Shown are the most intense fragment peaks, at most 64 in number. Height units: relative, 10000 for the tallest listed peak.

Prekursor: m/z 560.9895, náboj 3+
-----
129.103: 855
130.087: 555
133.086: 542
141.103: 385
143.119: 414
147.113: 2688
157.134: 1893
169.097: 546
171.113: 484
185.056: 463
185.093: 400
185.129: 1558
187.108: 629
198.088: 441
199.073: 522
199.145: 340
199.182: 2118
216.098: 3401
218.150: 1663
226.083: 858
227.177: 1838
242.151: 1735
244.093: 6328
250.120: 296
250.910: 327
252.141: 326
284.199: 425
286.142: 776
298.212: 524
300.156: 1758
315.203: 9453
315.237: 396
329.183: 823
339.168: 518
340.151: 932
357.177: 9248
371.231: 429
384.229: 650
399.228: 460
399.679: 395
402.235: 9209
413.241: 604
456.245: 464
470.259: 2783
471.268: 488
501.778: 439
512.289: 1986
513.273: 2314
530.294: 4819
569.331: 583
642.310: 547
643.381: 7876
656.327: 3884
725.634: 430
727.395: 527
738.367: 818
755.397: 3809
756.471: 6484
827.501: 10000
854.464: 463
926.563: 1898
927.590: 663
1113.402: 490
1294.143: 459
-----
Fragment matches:
y_1 +K: 147.113
y_2 +A: 218.150
y_3 +P: 315.203
y_4 +S: 402.235
y_5 +Q: 530.294
y_6 +L: 643.381
y_8 +AL: 827.501
y_9 +V: 926.563
b_2 +NE: 244.093
b_3 +I: 357.177
b_4 +V: 456.245
b_6 +AD: 642.310
b_7 +I: 755.397
b_8 +V: 854.464
y_1-H2O: 129.103
y_1-NH3: 130.087
y_4-H2O: 384.229
y_5-NH3: 513.273
y_11-NH3^2: 569.331
b_2-H2O: 226.083
b_3-H2O: 339.168
b_3-NH3: 340.151
b_7-NH3: 738.367
a_2: 216.098
a_3: 329.183
a_7: 727.395
PA-CO internal: 141.103
VA-CO internal: 143.119
AL-CO internal: 157.134
PA internal: 169.097
VA internal: 171.113
SP internal: 185.093
AL internal: 185.129
LL-CO internal: 199.182
LL internal: 227.177
LQ internal: 242.151
IVA internal: 284.199
VAD internal: 286.142
ALL internal: 298.212
ADI internal: 300.156
EIVA internal: 413.241
Assignment: NEIVADIVALLQSPAK
Conf.: 55%
Close rivals: NEVIADIVALLQSPAK, 20%
Observed mass: 1679.947 Da

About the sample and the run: Sample conditions: organism: Mus musculus; material: feces. Enzymatic digestion was performed using trypsin. Instrument for these spectra: Q Exactive.